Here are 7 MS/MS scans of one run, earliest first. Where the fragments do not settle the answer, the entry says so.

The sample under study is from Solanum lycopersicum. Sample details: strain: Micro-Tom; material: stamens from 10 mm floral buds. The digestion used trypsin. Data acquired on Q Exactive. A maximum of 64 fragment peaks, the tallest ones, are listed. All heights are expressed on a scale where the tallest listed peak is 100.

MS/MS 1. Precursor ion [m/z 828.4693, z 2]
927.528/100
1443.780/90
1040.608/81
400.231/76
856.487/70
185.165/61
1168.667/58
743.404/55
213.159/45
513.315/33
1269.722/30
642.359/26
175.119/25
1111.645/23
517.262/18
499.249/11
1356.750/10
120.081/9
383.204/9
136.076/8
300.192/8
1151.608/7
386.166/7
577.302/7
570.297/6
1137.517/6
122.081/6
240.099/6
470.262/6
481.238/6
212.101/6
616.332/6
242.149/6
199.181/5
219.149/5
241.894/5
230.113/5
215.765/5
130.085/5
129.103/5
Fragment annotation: y1 = 175.119; y3 = 400.231; y4 = 513.315; y5 = 642.359; y6 = 743.404; y7 = 856.487; y8 = 927.528; y9 = 1040.608; y10 = 1111.645; y11 = 1168.667; y12 = 1269.722; y13 = 1356.750; y14 = 1443.780; b2 = 213.159; b3 = 300.192; b7 = 616.332; y3-17 = 383.204; b5-18 = 470.262; a2 = 185.165; int. TGA-18 = 212.101; int. TGA = 230.113; int. GAL = 242.149
Likeliest peptide: IVSSTGALALTEIPQR
Estimated confidence: almost certain, 99%
Mods: none | Chemical formula: C72H126N20O24 | Matched intensity: 87% | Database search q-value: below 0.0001 | Organism: Solanum lycopersicum

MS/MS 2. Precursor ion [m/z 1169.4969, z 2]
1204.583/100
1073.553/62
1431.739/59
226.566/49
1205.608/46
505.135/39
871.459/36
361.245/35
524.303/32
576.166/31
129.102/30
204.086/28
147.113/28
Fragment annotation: y1 = 147.113; y3 = 361.245; y4 = 524.303; y7 = 871.459; y9 = 1073.553; y10 = 1204.583; y13 = 1431.739; b4 = 505.135; b5 = 576.166; y1-18 = 129.102
Likeliest peptide: NDC(cam)DAGC(cam)NGGLMTTAFEYTLK
Estimated confidence: highly likely, 90%
Mods: carbamidomethylation on C3 and carbamidomethylation on C7 | Chemical formula: C96H148N26O36S3 | Matched intensity: 78% | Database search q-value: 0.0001

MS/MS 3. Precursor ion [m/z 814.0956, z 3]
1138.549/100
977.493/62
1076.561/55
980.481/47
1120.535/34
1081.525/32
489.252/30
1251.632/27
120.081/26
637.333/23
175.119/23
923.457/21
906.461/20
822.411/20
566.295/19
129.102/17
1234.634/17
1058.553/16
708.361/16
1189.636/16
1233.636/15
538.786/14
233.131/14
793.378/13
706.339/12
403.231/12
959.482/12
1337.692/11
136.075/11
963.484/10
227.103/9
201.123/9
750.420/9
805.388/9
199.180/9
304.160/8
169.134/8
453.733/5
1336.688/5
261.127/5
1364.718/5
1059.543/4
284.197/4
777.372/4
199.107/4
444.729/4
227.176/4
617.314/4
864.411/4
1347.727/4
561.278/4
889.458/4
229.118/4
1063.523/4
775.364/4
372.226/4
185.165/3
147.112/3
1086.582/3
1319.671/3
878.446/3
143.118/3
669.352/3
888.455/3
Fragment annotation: y1 = 175.119; y2 = 304.160; y3 = 403.231; y4 = 566.295; y5 = 637.333; y6 = 708.361; y7 = 822.411; y8 = 923.457; y9 = 980.481; y10 = 1081.525; y11 = 1138.549; y12 = 1251.632; y13 = 1364.718; b6 = 706.339; b7 = 793.378; b8 = 906.461; b8^2 = 453.733; b9 = 977.493; b9^2 = 489.252; b10 = 1076.561; b10^2 = 538.786; b11 = 1189.636; y7-17 = 805.388; y10-18 = 1063.523; y11-18 = 1120.535; y12-18 = 1233.636; y12-18^2 = 617.314; b7-18 = 775.364; b8-18 = 888.455; b8-18^2 = 444.729; b9-18 = 959.482; b10-18 = 1058.553; b10-17 = 1059.543; int. IL-28 = 199.180; int. SI = 201.123; int. IL = 227.176; int. VE = 229.118; int. IAV = 284.197; Imm-F = 120.081; Imm-Y = 136.075; b8-18+i = 889.458; y12-18+i = 1234.634
Likeliest peptide: FTDKDVSIAVILGTGTNAAYVER
Estimated confidence: almost certain, 99%
Mods: none | Chemical formula: C108H174N28O36 | Matched intensity: 85% | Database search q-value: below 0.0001 | Organism: Solanum lycopersicum

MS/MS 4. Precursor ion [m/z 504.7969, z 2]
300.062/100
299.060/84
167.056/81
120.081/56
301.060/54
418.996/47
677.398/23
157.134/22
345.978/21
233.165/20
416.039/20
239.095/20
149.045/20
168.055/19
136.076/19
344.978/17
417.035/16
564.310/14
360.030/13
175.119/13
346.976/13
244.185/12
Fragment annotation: y1 = 175.119; y4 = 564.310; y5 = 677.398; a2 = 157.134; Imm-F = 120.081
Likeliest peptide: ALFLLFER
Estimated confidence: highly likely, 90%
Mods: none | Chemical formula: C50H77N11O11 | Matched intensity: 18% | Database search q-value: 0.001 | Organism: Solanum lycopersicum

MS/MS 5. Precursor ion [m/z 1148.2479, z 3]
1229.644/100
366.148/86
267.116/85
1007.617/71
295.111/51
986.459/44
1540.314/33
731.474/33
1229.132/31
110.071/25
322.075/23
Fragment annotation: y7 = 731.474; y9 = 1007.617; y23^2 = 1229.132; b2 = 295.111; b3 = 366.148; b11 = 986.459; a2 = 267.116; Imm-H = 110.071
Likeliest peptide: M(ox)FAGAGGALGHPPPDSPTLDSSEQVYISSLALLK
Estimated confidence: about even, 60%

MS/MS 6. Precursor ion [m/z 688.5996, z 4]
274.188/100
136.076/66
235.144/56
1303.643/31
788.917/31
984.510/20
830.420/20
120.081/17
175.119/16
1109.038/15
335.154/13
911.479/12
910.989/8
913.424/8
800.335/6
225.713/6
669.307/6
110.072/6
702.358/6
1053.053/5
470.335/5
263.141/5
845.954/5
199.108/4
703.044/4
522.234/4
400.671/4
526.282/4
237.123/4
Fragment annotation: y1 = 175.119; y2 = 274.188; y12^2 = 788.917; y12^3 = 526.282; y14^2 = 910.989; y15^2 = 984.510; y16^2 = 1053.053; y16^3 = 702.358; y20^3 = 830.420; b2 = 263.141; b8-18 = 913.424; a2 = 235.144; int. PEGTH = 522.234; Imm-H = 110.072; Imm-F = 120.081; Imm-Y = 136.076
Likeliest peptide: VYPEGTHFMIPWFERPVIYDVR
Estimated confidence: highly likely, 90%
Mods: none | Chemical formula: C132H187N31O32S | Matched intensity: 76% | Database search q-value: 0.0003 | Organism: Solanum lycopersicum

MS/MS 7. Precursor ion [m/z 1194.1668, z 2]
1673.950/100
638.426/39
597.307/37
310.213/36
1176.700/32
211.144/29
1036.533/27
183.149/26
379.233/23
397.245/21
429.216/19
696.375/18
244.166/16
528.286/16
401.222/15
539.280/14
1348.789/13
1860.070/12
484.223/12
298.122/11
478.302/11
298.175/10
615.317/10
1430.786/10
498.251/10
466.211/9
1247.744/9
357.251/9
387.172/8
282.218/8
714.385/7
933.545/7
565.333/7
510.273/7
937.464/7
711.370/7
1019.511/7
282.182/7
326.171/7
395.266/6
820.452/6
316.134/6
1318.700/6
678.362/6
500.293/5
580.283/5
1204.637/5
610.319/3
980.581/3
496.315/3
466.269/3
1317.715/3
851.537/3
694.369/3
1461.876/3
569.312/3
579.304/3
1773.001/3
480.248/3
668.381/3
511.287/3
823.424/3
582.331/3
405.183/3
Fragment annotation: y2 = 244.166; y3 = 357.251; y6 = 638.426; y8 = 851.537; y9 = 980.581; y11 = 1176.700; y12 = 1247.744; y13 = 1348.789; y14 = 1461.876; y16 = 1673.950; y17 = 1773.001; y18 = 1860.070; b3 = 316.134; b4 = 429.216; b5 = 528.286; b6 = 615.317; b7 = 714.385; b3-18 = 298.122; b5-18 = 510.273; b6-18 = 597.307; b7-18 = 696.375; a4 = 401.222; a5 = 500.293; int. PI-28 = 183.149; int. PI = 211.144; int. PAI = 282.182; int. SPI = 298.175; int. PIV = 310.213; int. PDI = 326.171; int. PAIL = 395.266; int. SPIV = 397.245; int. PIVSV = 496.315; int. PVENV = 539.280
Likeliest peptide: MSPIVSVPDITAPVENVPAILPK
Estimated confidence: almost certain, 99%
Mods: none | Chemical formula: C109H183N25O32S | Matched intensity: 72% | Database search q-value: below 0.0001 | Organism: Solanum lycopersicum